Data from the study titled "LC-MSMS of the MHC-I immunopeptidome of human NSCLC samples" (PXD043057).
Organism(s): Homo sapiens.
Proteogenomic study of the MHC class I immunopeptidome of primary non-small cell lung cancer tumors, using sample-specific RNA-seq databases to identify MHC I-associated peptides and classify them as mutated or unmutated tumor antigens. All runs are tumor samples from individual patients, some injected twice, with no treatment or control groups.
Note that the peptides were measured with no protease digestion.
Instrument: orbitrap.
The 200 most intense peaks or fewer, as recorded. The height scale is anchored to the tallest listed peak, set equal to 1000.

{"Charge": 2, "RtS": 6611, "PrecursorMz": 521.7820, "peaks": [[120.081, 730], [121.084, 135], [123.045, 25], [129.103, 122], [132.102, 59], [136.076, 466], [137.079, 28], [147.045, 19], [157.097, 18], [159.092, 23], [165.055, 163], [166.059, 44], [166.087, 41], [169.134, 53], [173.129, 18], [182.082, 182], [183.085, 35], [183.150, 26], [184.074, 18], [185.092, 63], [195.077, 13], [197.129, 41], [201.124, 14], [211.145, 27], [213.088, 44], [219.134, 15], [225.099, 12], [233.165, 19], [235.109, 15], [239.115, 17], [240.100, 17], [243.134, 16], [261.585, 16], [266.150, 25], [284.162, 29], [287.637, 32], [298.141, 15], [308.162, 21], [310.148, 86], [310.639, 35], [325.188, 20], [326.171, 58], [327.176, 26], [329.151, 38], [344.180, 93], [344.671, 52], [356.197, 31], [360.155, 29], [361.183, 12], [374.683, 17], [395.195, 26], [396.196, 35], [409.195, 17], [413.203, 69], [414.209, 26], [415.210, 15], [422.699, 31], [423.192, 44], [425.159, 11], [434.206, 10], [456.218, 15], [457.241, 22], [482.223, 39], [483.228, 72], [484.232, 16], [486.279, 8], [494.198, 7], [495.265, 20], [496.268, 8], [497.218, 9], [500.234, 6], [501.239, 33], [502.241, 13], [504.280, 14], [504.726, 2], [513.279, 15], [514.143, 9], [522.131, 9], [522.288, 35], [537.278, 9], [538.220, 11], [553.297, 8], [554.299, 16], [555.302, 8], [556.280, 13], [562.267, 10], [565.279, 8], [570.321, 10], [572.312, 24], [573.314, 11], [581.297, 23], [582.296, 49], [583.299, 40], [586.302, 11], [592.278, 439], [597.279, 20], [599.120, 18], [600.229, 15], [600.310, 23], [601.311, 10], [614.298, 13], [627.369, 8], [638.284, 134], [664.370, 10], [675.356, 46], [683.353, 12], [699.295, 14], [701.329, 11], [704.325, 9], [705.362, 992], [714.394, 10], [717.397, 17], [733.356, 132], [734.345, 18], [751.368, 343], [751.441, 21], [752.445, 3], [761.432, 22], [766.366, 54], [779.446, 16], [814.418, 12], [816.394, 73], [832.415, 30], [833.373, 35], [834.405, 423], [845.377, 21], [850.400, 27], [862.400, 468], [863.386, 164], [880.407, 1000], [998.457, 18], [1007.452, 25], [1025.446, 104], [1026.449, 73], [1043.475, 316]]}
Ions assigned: {"132.10": "y1", "219.13": "y2", "356.20": "y3", "457.24": "y4", "570.32": "y5", "717.40": "y6", "832.42": "y7", "211.15": "b2", "326.17": "b3", "201.12": "y2-18", "814.42": "y7-18", "308.16": "b3-18", "183.15": "a2", "120.08": "imm. F", "121.08": "imm. F isotope", "327.18": "b3 isotope"}
Putative peptide: IPDFLTHSL 90%
Formula: C49H75N11O14 | Error: -0.0 ppm | Share of listed intensity explained: 13% | Bonds covered: 7 of 8 | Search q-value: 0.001 | Species: Homo sapiens | Observed mass: 1041.549 Da | Residues whose order the peaks leave open: I1-P2